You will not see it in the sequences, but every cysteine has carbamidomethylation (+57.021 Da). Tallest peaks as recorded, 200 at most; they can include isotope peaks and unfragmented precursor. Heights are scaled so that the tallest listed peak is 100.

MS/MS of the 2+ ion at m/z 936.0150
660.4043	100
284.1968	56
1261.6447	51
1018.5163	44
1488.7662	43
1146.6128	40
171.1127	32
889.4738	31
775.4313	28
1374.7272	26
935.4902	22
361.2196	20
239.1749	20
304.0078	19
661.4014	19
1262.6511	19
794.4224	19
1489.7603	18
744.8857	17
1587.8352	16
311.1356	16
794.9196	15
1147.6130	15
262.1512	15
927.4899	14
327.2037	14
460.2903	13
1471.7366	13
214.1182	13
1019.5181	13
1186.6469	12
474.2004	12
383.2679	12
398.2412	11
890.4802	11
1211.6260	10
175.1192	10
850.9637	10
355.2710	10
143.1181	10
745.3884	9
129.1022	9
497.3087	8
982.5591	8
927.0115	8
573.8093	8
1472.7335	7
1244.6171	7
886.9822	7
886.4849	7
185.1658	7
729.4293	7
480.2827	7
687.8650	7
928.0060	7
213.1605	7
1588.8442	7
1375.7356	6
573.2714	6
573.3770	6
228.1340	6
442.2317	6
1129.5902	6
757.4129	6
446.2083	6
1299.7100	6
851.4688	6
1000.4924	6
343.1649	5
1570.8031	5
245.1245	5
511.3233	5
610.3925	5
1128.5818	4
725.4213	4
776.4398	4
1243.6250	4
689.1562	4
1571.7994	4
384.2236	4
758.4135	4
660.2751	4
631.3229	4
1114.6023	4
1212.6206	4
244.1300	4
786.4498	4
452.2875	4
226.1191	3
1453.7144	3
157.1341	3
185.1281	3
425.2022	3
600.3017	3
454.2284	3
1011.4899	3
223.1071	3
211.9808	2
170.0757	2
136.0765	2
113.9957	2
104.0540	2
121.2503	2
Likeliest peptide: VAIVNLDKENN(+0.98)SIVVSR (prob. 99%)
Modified residues: deamidation on N11; Formula: C80H139N23O28; Calculated monoisotopic mass: 1870.0160 Da; Share of listed intensity explained: 80%; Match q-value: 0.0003; Protein: Ribosomal protein S1 (rpsA, A0AAI8MLW1); Protein positions: 161-177; Protein's organism: Helicobacter cinaedi; Order not fixed by the main ion series: none
Annotated peaks: a2 at 143.12, internal AI-28 at 157.13, b2 at 171.11, y1 at 175.12, internal AI at 185.13, internal IV-28 at 185.17, internal IV at 213.16, internal VN at 214.12, internal NL at 228.13, internal DK at 244.13, y2-17 at 245.12, y2 at 262.15, b3 at 284.20, internal IVN at 327.20, a4 at 355.27, y3 at 361.22, b4 at 383.27, internal AIVN at 398.24, internal VNLD at 442.23, y4 at 460.29, b5-17 at 480.28, b5 at 497.31, y5 at 573.38, y10(2+) at 573.81, b6 at 610.39, y11(2+) at 631.32, y6 at 660.40, y6 isotope at 661.40, y12(2+) at 687.87, b7 at 725.42, y13(2+) at 744.89, y13(2+) isotope at 745.39, y7 at 775.43, y7 isotope at 776.44, y14(2+) at 794.42, y14(2+) isotope at 794.92, y15(2+) at 850.96, y15(2+) isotope at 851.47, y16(2+) at 886.48, y16(2+) isotope at 886.98, y8 at 889.47, y8 isotope at 890.48, parent-18(2+) at 927.01, b9 at 982.56, y9 at 1018.52, y9 isotope at 1019.52, y10-17 at 1129.59, y10 at 1146.61, y10 isotope at 1147.61, b11 at 1211.63, b11 isotope at 1212.62, y11-18 at 1243.63, y11-17 at 1244.62, y11 at 1261.64, y11 isotope at 1262.65, y12 at 1374.73, y12 isotope at 1375.74, y13-17 at 1471.74, y13-17 isotope at 1472.73, y13 at 1488.77, y13 isotope at 1489.76, y14-17 at 1570.80, y14-17 isotope at 1571.80, y14 at 1587.84, y14 isotope at 1588.84

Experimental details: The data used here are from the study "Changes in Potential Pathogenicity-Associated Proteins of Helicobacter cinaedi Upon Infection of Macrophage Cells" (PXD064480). The origin of the sample is Helicobacter cinaedi CCUG 18818 = ATCC BAA-847. Sample conditions: strain: ATCC BAA-847. Proteins were proteolysed with trypsin. Note that the instrument was Q Exactive HF.